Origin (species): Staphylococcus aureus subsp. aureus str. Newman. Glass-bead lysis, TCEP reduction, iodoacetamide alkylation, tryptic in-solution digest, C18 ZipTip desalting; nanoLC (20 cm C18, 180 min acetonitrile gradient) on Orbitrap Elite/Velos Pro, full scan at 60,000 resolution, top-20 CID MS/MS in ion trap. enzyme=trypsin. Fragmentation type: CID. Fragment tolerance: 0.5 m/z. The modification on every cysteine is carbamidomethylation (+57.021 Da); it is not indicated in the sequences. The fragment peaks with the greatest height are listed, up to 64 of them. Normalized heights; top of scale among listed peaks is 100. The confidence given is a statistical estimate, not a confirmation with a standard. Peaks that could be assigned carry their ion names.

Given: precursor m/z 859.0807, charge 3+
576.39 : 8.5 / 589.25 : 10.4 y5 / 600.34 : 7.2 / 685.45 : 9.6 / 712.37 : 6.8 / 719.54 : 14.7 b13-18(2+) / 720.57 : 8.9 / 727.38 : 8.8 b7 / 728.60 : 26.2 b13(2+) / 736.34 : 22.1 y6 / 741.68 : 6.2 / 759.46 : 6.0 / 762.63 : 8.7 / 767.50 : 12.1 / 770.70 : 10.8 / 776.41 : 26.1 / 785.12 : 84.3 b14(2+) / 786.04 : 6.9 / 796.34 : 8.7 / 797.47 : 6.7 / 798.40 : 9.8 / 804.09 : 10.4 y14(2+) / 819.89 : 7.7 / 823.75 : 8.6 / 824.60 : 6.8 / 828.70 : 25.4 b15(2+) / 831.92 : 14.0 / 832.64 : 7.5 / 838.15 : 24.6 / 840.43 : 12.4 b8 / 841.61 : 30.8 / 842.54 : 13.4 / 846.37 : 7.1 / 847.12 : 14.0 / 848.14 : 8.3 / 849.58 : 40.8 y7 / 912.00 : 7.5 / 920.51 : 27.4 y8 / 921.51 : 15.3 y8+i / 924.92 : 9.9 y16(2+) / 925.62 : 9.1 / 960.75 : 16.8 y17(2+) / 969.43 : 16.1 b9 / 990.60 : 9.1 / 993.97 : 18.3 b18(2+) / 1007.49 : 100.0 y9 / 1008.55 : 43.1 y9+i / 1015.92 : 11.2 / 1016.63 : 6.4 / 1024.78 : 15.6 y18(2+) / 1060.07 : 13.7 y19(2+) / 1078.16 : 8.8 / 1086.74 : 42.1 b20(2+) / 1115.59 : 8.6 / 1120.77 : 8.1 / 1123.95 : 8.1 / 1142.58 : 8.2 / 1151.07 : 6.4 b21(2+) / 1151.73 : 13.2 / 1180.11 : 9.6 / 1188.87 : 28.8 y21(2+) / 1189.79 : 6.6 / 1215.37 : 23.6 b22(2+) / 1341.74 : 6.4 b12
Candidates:
- AQEQAQAIEKDENISALM(+15.99)NAEQK - 99%
Chemical formula: C105H175N31O42S; Calculated monoisotopic mass: 2574.2232 Da; Precursor error: -1.1 ppm; Matched intensity: 61%; Cleavages seen: 17 of 22; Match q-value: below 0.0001; Species: Staphylococcus aureus; Observed mass: 2574.220 Da; Residues the ladder does not order: A1-Q2, E3-Q4, K10-E12, N19-A20